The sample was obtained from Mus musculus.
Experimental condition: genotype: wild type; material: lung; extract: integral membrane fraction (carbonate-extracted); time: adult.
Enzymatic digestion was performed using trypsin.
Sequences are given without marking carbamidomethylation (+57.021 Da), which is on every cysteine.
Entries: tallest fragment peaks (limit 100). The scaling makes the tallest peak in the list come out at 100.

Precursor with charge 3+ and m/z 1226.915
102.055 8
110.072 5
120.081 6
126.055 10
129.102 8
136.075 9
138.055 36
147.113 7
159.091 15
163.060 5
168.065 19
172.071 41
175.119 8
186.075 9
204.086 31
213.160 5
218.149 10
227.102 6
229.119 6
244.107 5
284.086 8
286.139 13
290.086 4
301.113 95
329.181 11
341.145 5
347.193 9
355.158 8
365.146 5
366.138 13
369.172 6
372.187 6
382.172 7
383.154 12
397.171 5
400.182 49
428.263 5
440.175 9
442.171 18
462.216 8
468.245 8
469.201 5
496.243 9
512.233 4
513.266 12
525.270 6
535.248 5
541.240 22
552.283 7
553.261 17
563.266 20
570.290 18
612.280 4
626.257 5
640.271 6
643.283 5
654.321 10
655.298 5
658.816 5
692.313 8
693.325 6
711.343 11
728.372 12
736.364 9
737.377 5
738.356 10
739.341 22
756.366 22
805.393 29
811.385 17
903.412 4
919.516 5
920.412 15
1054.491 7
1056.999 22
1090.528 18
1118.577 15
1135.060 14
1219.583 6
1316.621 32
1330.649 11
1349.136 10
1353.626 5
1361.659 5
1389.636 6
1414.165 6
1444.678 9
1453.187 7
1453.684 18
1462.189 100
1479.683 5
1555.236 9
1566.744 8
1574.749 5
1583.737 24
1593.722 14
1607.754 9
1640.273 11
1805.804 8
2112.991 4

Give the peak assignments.
ion	m/z
y1 +K	147.113
y2 +A	218.149
y3 +E	347.193
y4 +D	462.216
y5 +T	563.266
y6 +E	692.313
y7 +L	805.393
y8 +D	920.412
y10 +GI	1090.528
y12 +PE	1316.621
y12 2+	658.816
y13 +Y	1479.683
y14 +N	1593.722
y16 +PD	1805.804
y16 2+	903.412
y19 +PPL	2112.991
y19 2+	1056.999
y20 2+ +R	1135.060
y23 2+ +NQW	1349.136
y25 2+ +PE	1462.189
y26 2+ +W	1555.236
y27 2+ +G	1583.737
y28 2+ +L	1640.273
b2 +NG	172.071
b3 +E	301.113
b4 +V	400.182
b5 +L	513.266
b6 +G	570.290
b7 +W	756.366
b13	1566.744
y1-H2O	129.102
y3-H2O	329.181
y25-H2O 2+	1453.187
y25-NH3 2+	1453.684
b3-NH3	284.086
b4-H2O	382.172
b4-NH3	383.154
b5-NH3	496.243
b6-NH3	553.261
b7-H2O	738.356
b7-NH3	739.341
a4	372.187
a7	728.372
VL internal	213.160
PE internal	227.102
EV internal	229.119
GW internal	244.107
GEV internal	286.139
PEN internal	341.145
PENQ internal	469.201
PEGID internal	512.233
PENQWR internal	811.385
imm(E)	102.055
imm(Y)	136.075
imm(W)	159.091

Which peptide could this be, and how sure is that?
NGEVLGWPENQWRPPLPDNYPEGIDLETDEAK
Conf.: confident
Close rivals: nothing close

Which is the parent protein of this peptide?
Angiotensin-converting enzyme (Ace, P09470), residues 622 to 653 (not unique: other genes encoding it, 1).

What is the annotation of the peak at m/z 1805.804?
The peak at m/z 1805.804 is the ion y16, which here means the last 16 residues (PDNYPEGIDLETDEAK), charge 1+.

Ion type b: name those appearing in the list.
b2, b3, b4, b5, b6, b7 and b13.